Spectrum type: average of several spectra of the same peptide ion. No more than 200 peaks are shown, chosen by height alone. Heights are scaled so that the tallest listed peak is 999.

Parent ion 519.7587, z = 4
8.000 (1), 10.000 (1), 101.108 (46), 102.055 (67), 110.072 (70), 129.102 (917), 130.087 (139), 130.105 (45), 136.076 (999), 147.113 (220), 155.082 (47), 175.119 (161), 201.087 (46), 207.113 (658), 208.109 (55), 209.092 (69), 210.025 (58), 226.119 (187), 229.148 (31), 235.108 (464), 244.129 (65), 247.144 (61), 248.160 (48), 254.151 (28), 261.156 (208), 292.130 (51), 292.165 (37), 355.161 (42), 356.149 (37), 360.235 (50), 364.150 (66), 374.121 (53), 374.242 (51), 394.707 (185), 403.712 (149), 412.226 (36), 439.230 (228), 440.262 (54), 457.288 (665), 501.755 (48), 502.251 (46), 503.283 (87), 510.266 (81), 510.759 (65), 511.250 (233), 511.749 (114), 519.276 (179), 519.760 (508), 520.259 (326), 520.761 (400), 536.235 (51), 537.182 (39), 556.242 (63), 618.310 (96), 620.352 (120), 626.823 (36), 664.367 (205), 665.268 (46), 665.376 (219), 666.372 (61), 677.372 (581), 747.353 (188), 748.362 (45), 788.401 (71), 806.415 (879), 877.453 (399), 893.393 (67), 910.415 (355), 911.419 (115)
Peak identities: 101.108 immonium K | 102.055 immonium E | 129.102 y1-18 | 130.087 y1-17 | 130.105 y1-18+i | 136.076 immonium Y | 147.113 y1 | 244.129 y2-17 | 261.156 y2 | 374.121 EDE internal | 374.242 y3 | 503.283 y4 | 510.759 b9-18(2+) | 511.250 b9-17(2+) | 511.749 b9-17(2+)+i | 519.760 prec(4+) | 536.235 KYED internal | 537.182 YEDE internal | 618.310 y5 | 747.353 y6 | 748.362 y6+i | 893.393 y7-17 | 910.415 y7 | 911.419 y7+i
ID: Q[-17.0265]DLVEDLKNKYEDEINK (confident, 98%)
Calculated monoisotopic mass: 2075.0059 Da | Matched intensity: 39% | Order taken from the database: Q1-K10

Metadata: Derived from Escherichia coli. These are HCD spectra.